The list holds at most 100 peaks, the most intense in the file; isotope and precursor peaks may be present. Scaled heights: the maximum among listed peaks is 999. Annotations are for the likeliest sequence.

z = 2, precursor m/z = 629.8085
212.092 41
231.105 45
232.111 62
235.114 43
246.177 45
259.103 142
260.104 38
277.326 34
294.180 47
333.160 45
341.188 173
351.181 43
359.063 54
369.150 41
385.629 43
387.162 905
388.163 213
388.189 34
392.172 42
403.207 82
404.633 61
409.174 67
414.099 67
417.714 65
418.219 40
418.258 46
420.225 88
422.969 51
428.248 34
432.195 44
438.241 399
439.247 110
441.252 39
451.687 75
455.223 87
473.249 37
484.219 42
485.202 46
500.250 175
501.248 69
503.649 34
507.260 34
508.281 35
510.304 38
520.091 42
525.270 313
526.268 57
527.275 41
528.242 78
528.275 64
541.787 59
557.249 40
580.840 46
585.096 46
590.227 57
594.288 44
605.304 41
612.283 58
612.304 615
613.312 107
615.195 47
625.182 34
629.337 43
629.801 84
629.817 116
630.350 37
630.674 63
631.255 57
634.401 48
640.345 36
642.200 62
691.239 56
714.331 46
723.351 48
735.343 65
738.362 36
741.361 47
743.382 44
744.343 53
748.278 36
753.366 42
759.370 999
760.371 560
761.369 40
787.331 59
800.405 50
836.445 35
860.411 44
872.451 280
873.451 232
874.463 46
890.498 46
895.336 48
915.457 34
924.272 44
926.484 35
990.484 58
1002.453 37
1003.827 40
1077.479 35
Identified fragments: 231.105 a2; 235.114 internal-PH; 259.103 b2; 260.104 b2+i; 341.188 y3; 369.150 b3-H2O; 387.162 b3; 388.163 b3+i; 438.241 y4; 439.247 y4+i; 500.250 b4; 507.260 y5-H2O; 525.270 y5; 526.268 y5+i; 527.275 y5+2i; 528.242 b9(2+); 594.288 y6-H2O; 612.304 y6; 613.312 y6+i; 741.361 y7-H2O; 759.370 y7; 760.371 y7+i; 761.369 y7+2i; 872.451 y8; 873.451 y8+i
Sequences that fit:
1. (pyro)-EFQLFSSPHGK - 75%
Observed mass: 1257.602 Da

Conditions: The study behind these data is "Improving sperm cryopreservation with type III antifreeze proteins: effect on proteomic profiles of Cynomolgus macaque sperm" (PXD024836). Conditions of this sample: organism: Macaca fascicularis; material: sperm. The digest was prepared with trypsin. Run on timsTOF Pro.